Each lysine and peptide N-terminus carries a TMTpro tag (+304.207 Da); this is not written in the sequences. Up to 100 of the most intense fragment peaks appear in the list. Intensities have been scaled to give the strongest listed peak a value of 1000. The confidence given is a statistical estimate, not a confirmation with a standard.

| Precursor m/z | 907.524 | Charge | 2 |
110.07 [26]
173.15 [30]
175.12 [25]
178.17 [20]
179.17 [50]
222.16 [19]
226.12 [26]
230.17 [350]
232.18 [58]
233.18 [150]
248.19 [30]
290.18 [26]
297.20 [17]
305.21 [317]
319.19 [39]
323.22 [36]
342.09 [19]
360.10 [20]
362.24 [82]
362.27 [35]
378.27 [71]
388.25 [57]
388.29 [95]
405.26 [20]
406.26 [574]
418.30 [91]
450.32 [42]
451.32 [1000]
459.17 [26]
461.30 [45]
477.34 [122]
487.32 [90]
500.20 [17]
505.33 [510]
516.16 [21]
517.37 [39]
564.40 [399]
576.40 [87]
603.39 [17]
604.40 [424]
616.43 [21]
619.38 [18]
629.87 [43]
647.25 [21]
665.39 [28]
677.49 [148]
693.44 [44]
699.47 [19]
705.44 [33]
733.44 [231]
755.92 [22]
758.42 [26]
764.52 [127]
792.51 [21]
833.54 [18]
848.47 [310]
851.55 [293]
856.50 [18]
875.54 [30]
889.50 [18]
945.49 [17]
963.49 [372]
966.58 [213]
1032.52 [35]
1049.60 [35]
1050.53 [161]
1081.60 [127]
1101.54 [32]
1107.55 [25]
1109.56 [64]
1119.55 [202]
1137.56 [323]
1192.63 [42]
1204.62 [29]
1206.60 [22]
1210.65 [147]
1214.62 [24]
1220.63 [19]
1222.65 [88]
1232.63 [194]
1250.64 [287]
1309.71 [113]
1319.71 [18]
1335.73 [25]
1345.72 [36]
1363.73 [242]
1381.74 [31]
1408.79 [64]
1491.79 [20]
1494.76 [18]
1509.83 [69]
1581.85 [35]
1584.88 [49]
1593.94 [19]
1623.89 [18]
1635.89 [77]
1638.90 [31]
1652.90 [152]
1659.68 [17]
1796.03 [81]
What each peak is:
451.32,y1
406.26,b1
505.33,b2
604.40,b3
564.40,y2
963.49,b6
1137.56,b8
305.21,cleaved tag
848.47,b5
851.55,y5
1250.64,b9
1363.73,b10
733.44,b4
966.58,y6
1119.55,b8-18
1232.63,b9-18
1050.53,b7
677.49,y3
1210.65,y8
764.52,y4
1081.60,y7
477.34,a2
1309.71,y9
487.32,b2-18
1222.65,a9
576.40,a3
378.27,a1
1408.79,y10
1109.56,a8
1192.63,y8-18
1345.72,b10-18
1032.52,b7-18
705.44,a4
459.17,int. VEDD
1335.73,a10
360.10,int. EDD
342.09,int. EDD-18
833.54,y5-18
945.49,b6-18
Suggested sequence: TVVEDDSSLIK
Reliability: 99%
PTMs: only the fixed ones; Formula: C67[13C]14H138N14[15N]4O27; Calculated monoisotopic mass: 1813.0330 Da; Backbone bonds with an ion: 10 of 10; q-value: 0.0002; Order not fixed by the main ion series: none

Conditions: The biological material was derived from Mus musculus. Experimental condition: strain: C57BL/6J; genotype: wild type; mixed in run: ages 6, 15, 24 and 30 months. The digesting enzyme was trypsin. Measurements were performed with Orbitrap Fusion Lumos as the instrument.